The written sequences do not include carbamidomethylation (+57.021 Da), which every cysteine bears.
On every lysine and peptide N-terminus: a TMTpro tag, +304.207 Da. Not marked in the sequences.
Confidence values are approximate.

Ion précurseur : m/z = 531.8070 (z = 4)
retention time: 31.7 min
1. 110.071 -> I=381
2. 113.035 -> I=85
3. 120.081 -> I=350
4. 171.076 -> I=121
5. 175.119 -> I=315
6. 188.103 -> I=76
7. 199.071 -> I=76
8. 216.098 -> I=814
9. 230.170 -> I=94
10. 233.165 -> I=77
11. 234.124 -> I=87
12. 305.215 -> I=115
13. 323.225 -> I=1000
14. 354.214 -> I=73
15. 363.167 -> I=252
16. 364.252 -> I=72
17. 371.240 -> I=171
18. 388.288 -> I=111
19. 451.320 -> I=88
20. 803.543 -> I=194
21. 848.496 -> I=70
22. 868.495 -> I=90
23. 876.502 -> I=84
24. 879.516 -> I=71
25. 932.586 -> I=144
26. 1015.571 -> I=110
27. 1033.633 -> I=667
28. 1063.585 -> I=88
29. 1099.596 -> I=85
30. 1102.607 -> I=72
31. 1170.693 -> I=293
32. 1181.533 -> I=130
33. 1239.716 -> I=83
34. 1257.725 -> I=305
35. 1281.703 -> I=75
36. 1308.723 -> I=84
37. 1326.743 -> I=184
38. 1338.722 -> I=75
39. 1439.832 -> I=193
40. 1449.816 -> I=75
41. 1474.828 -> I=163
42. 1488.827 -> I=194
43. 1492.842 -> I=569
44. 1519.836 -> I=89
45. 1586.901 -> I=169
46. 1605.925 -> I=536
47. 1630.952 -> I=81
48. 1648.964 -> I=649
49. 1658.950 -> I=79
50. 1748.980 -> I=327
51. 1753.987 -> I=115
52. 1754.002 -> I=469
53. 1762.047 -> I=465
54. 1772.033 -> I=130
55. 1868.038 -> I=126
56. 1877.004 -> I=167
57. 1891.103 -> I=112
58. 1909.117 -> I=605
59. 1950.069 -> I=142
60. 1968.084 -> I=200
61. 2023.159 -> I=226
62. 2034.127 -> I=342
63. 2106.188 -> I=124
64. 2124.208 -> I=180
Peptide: TNFISSHTEKPVR (confidence 99%)
PTMs: only the fixed ones; Calculated mass: 2123.1984 Da; Matched intensity: 28%; Bond coverage: 7 of 12; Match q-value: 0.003; Protein: Activating signal cointegrator 1 complex subunit 3 (Ascc3, F1LPQ2); Position in protein: 1474-1486; Organism: Rattus norvegicus; Observed mass: 2123.199 Da
Annotation: Imm-H (110.07); Imm-F (120.08); y(1) (175.12); tag ion (305.22); y(3)-NH3 (354.21); y(3) (371.24); y(4) (803.54); y(5) (932.59); y(6) (1033.63); y(7) (1170.69); y(8)-H2O (1239.72); y(8) (1257.73); y(9)-H2O (1326.74); y(10)-H2O (1439.83); y(11)-H2O (1586.90); b(10) (1753.99); prec (2124.21)

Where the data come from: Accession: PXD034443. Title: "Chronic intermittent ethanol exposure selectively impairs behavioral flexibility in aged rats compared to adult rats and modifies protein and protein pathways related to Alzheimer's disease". organism=Rattus norvegicus. Sample details: material: hippocampus; time: young adult (8 weeks old at start); tmt mix: ethanol gavage and water gavage rats; fraction: 11. Peptides were produced with trypsin as the protease. Measurements were performed with Q Exactive HF as the instrument.